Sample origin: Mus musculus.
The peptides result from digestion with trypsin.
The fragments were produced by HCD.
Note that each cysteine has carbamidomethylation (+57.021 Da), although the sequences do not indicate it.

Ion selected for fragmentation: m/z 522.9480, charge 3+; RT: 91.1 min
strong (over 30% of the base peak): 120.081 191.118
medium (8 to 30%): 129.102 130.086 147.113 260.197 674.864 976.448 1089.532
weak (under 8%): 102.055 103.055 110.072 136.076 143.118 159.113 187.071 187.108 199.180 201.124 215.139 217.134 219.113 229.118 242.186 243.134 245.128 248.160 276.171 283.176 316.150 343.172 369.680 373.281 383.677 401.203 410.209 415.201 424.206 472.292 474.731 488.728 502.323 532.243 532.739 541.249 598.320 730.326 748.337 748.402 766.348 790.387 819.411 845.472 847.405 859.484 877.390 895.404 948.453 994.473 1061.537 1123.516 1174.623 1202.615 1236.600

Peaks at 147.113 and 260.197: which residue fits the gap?
Gap: 113.084 | Match: leucine or isoleucine (L/I) | Residue mass: 113.084

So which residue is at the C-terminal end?
Residue: lysine (K).

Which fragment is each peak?
147.113 is y1 +K, 260.197 is y2 +L, 373.281 is y3 +L, 502.323 is y4 +E, 859.484 is y9, 674.864 is y13++, 748.402 is y14++ +F, 219.113 is b2 +AF, 129.102 is y1-H2O, 130.086 is y1-NH3, 242.186 is y2-H2O, 748.337 is b7-NH3, 191.118 is a2, 159.113 is int SV-CO, 187.071 is int GE, 187.108 is int SV, 201.124 is int VE-CO, 215.139 is int EL-CO, 229.118 is int VE, 243.134 is int EL, 316.150 is int SVE, 343.172 is int GER, 102.055 is E immonium, 120.081 is F immonium

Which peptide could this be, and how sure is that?
* AFGERFGGGSVELLK 0.99

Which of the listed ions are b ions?
b2.

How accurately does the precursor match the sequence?
Using the theoretical m/z of 522.9473, one obtains an error of +1.3 ppm.

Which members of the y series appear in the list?
y1, y2, y3, y4, y9, y13 and y14.

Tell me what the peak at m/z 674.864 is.
Identity of m/z 674.864: y13++ - the last 13 residues (GERFGGGSVELLK), charge 2+.